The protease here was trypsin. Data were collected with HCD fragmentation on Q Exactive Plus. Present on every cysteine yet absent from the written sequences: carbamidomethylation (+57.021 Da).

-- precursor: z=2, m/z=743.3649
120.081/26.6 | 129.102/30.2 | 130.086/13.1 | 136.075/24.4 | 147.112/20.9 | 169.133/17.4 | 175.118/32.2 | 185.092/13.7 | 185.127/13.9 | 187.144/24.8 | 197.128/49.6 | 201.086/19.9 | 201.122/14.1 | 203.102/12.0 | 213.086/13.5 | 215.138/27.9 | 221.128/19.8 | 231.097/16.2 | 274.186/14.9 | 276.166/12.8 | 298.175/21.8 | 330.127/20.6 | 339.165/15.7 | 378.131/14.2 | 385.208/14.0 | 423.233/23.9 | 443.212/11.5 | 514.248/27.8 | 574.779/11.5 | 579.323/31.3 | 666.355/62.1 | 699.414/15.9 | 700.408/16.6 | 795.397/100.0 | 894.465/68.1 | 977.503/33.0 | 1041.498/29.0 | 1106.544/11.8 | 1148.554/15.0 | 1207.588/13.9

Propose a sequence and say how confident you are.
LTTEM[Oxidation]VESGVFTR
Chance of being right: 99%

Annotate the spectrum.
immonium F = 120.08, y1 = 175.12, int. TT-18 = 185.09, a2 = 187.14, b2-18 = 197.13, int. TT = 203.10, int. TE-18 = 213.09, b2 = 215.14, int. TE = 231.10, y2 = 276.17, b3-18 = 298.18, int. TEM[Oxidation] = 378.13, y3 = 423.23, y5 = 579.32, y6 = 666.36, y7 = 795.40, y8 = 894.47, y9-64 = 977.50, y9 = 1041.50, y10-64 = 1106.54, y11-64 = 1207.59